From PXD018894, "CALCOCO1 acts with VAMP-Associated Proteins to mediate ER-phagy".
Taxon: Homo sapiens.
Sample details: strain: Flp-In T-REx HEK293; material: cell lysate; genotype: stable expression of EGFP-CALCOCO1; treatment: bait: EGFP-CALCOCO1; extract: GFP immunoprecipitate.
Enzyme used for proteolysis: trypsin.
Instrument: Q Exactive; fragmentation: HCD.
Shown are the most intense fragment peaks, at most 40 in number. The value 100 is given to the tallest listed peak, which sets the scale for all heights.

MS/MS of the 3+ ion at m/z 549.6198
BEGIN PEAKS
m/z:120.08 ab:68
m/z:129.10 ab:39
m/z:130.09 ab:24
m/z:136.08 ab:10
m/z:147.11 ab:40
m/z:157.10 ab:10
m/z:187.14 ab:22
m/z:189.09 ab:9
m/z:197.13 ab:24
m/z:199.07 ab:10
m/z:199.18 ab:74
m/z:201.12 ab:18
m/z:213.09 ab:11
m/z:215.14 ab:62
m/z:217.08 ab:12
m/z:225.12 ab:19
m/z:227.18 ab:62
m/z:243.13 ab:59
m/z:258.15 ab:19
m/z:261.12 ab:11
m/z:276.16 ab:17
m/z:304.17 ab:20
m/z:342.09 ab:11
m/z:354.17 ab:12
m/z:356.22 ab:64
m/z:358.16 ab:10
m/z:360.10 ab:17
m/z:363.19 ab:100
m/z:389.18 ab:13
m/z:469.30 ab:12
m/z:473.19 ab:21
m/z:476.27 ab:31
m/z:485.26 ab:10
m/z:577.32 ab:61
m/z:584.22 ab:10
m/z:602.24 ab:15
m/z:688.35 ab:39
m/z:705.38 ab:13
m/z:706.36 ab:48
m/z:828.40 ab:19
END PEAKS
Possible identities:
1) ILELEDDIQTISEK at M+1, probability 50%
2) ILELEDDIQ[Deamidated]TISEK, probability 40%
The 1 Da shift has two readings: isotope or deamidation.
From protein: Calcium-binding and coiled-coil domain-containing protein 1 (CALCOCO1, Q9P1Z2)
Position in protein: 230-243
Neutral mass: 1645.838 Da (M+1 peak)
Ion assignments, taking the likeliest candidate: y1-H2O+ (129.10), y1-NH3+ (130.09), y1+ (147.11), internal TI-CO (187.14), internal SE-CO (189.09), internal TI-H2O (197.13), internal SE-H2O (199.07), a2+ (199.18), internal IS (201.12), internal TI (215.14), internal SE (217.08), internal LE-H2O (225.12), b2+ (227.18), internal LE (243.13), y2-H2O+ (258.15), y2+ (276.16), internal EDD-H2O (342.09), b3+ (356.22), internal LED (358.16), internal EDD (360.10), y3+ (363.19), b4+ (469.30), internal LEDD (473.19), y4+ (476.27), internal LELE (485.26), y5+ (577.32), y6-NH3+ (688.35), y6+ (705.38), b7+ (828.40)